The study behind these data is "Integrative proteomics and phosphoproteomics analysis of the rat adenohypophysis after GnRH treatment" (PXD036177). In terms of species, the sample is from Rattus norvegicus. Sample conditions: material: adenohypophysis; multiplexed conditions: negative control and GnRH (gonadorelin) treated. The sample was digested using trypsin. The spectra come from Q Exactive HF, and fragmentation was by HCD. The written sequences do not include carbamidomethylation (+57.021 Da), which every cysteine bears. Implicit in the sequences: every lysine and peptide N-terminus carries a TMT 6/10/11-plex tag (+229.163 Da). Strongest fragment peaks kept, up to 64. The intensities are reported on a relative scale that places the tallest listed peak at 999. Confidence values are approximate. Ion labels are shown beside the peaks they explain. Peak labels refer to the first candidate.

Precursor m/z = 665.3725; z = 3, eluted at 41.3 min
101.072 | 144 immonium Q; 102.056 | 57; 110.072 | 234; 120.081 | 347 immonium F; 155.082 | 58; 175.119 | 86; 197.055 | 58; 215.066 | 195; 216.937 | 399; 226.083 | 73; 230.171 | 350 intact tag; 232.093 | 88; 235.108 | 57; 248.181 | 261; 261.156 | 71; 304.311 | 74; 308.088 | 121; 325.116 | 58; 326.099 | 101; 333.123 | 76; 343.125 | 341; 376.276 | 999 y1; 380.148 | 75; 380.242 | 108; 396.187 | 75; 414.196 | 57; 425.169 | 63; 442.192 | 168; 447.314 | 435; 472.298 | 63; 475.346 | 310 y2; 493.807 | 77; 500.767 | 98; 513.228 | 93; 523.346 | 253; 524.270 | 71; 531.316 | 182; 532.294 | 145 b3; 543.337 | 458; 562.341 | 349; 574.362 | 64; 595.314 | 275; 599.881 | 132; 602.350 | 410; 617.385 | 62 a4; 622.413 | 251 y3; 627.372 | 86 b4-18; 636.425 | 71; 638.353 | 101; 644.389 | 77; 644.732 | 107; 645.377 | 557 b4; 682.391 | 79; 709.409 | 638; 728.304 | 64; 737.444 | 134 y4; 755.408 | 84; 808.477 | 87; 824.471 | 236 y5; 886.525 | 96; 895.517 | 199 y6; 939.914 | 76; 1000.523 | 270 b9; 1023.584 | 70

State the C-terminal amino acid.
Lysine, written K.

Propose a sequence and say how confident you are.
1. QSSLPGSGGVASDFVK	99%

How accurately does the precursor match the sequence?
+3.5 ppm, based on a calculated m/z of 665.3701.

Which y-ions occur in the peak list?
y1, y2, y3, y4, y5 and y6.